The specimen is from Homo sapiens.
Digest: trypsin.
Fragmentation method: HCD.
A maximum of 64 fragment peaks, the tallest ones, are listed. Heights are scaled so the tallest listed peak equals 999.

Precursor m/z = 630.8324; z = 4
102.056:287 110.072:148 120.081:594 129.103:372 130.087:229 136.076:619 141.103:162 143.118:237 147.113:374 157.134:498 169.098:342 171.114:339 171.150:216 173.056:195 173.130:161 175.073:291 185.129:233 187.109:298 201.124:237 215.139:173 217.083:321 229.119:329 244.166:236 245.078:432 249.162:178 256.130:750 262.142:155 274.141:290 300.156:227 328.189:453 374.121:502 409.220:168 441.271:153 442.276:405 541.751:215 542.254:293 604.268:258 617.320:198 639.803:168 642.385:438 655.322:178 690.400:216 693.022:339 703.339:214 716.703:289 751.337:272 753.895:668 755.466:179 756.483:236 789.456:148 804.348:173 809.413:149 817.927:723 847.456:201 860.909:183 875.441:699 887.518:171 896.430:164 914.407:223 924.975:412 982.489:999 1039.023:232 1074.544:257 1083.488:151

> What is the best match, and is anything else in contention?
SSVVALDVDQPGANYRRGYDLPK
Match probability: 0.99

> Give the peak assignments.
147.113 y1, 244.166 y2, 753.895 y13++, 817.927 y14++, 875.441 y15++, 924.975 y16++, 982.489 y17++, 655.322 y17+++, 1039.023 y18++, 693.022 y18+++, 1074.544 y19++, 716.703 y19+++, 175.073 b2, 274.141 b3, 129.103 y1-H2O, 130.087 y1-NH3, 809.413 y14-NH3++, 256.130 b3-H2O, 143.118 int. VA-CO, 157.134 int. AL-CO, 169.098 int. SV-H2O, 171.114 int. VA, 185.129 int. AL, 187.109 int. SV, 201.124 int. LD-CO, 229.119 int. LD, 300.156 int. ALD, 328.189 int. LDV, 136.076 immonium Y

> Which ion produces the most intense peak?
The annotation at m/z 982.489 is y17++, which stands for the last 17 residues (DVDQPGANYRRGYDLPK), charge 2+.